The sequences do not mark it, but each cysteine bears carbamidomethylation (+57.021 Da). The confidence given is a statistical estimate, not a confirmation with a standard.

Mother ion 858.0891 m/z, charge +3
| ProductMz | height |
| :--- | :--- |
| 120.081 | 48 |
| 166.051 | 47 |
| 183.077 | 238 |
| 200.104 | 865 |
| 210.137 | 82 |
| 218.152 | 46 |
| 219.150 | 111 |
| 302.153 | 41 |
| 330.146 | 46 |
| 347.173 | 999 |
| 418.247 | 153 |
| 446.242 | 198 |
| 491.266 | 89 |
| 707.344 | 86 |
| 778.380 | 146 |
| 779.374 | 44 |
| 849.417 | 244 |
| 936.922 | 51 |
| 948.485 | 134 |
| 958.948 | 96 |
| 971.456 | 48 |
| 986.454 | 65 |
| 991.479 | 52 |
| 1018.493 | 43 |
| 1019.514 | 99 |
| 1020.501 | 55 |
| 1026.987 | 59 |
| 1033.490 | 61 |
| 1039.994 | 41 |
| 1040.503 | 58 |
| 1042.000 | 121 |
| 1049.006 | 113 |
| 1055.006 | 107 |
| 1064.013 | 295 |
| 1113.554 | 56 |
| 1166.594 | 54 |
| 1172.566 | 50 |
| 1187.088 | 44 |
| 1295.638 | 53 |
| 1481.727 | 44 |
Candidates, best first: not identified

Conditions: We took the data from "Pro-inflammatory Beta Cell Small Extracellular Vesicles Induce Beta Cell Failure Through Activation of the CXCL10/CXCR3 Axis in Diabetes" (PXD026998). The biological source of the sample is Mus musculus. Sample details: strain: MIN6; material: small extracellular vesicles from beta cells. Cleaved with trypsin. MS instrument: Orbitrap Fusion Lumos | fragmentation: HCD.